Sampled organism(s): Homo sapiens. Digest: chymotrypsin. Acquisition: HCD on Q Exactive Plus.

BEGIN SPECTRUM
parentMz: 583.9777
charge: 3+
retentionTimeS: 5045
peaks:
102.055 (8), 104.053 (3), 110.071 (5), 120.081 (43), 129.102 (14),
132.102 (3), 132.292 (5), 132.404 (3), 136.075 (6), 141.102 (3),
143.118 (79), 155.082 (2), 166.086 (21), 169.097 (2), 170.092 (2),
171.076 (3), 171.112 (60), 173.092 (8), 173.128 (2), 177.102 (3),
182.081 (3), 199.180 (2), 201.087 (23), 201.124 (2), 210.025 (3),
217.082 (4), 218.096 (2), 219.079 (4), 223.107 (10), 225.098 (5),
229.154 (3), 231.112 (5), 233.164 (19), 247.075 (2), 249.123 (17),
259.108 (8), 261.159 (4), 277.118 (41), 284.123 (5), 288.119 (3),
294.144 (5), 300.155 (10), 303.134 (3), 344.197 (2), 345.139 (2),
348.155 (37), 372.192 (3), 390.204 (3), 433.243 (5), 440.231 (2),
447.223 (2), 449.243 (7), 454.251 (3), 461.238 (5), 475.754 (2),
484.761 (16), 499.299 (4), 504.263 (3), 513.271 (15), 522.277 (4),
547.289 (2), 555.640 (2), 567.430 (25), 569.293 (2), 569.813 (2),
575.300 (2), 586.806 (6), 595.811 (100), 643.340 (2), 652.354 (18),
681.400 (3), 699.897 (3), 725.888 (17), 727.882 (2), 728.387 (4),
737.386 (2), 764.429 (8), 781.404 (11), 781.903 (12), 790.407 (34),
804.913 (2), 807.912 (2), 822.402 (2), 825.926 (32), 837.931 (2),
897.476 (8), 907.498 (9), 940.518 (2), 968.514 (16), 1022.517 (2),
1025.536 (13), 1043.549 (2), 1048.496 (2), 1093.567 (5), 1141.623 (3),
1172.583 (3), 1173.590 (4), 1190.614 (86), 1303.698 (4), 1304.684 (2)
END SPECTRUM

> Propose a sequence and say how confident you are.
VAEFIPADRKLSEAGF (very strong, 99%)

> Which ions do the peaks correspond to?
102.055: E immonium, 120.081: F immonium, 141.102: int(PA-CO), 143.118: a2, 166.086: y1, 169.097: int(PA), 171.112: b2, 173.092: int(AE-CO), 173.128: int(LS-CO), 201.087: int(AE), 201.124: int(LS), 217.082: int(SE), 223.107: y2, 233.164: int(FI-CO), 249.123: int(EF-CO), 259.108: int(EF-H2O), 261.159: int(FI), 277.118: int(EF), 284.123: int(PAD), 288.119: int(SEA), 294.144: y3, 300.155: b3, 345.139: int(SEAG), 348.155: int(AEF), 372.192: int(EFI-H2O), 390.204: int(EFI), 447.223: b4, 454.251: y8 2+, 461.238: int(AEFI), 547.289: y10 2+, 586.806: y11-H2O 2+, 595.811: y11 2+, 652.354: y12 2+, 681.400: int(PADRKL), 725.888: y13 2+, 781.404: y14-H2O 2+, 781.903: y14-H2O 2+ isotope, 790.407: y14 2+, 825.926: y15 2+, 907.498: y8, 1022.517: y9, 1093.567: y10, 1173.590: y11-NH3, 1190.614: y11, 1303.698: y12

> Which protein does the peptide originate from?
WD repeat-containing protein 47 (WDR47, O94967), residues 172 to 187.

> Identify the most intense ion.
The identity of the m/z 595.811 peak is y11 2+: the last 11 residues (PADRKLSEAGF), charge 2+.